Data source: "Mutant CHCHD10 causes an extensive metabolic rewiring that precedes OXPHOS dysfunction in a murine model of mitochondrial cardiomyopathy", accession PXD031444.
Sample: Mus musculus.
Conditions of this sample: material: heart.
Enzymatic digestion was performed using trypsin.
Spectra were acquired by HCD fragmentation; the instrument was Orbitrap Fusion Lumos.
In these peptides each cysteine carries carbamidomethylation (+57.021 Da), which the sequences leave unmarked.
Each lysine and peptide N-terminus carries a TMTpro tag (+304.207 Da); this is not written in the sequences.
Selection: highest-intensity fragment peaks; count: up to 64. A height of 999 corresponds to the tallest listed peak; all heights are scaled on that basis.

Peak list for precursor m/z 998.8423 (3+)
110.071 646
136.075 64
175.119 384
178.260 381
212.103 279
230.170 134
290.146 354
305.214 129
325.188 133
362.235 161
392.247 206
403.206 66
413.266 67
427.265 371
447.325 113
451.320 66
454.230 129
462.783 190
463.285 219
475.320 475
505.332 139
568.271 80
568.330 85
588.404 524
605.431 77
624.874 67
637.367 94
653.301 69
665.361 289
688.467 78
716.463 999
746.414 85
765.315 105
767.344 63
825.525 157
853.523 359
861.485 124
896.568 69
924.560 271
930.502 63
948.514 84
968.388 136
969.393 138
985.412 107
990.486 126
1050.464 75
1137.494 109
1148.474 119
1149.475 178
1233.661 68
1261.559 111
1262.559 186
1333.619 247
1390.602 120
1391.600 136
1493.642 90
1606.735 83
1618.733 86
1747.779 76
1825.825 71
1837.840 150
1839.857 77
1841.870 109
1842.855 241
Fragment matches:
y1 +R	175.119
y3 +NN	403.206
y5 +SY	653.301
y6 +N	767.344
y7 +W(+31.99)	985.412
y8 +Y	1148.474
y9 +L	1261.559
y10 +E	1390.602
b1 +G	362.235
b2 +I	475.320
b3 +I	588.404
b4 +Q	716.463
b5 +H	853.523
b5^2	427.265
b6 +A	924.560
b6^2	462.783
b8^2 +PN	568.330
b9^2 +L	624.874
b11^2 +EN	746.414
y7-17	968.388
a2	447.325
a4	688.467
a5	825.525
a6	896.568
internal-PN	212.103
internal-PNL	325.188
internal-PNLE	454.230
internal-PNLEN	568.271
imm(H)	110.071
imm(Y)	136.075
cleaved tag	305.214
b6^2+i	463.285
y7-17+i	969.393
y10+i	1391.600
Putative peptide: GIIQHAPNLENIELYW(+31.99)NSYNNR, probability 0.90
Modifications: dioxidation on W16
Share of listed intensity explained: 63%
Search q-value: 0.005
Species: Mus musculus
Order not shown by the fragments: P7-N8, E10-N11, S18-Y19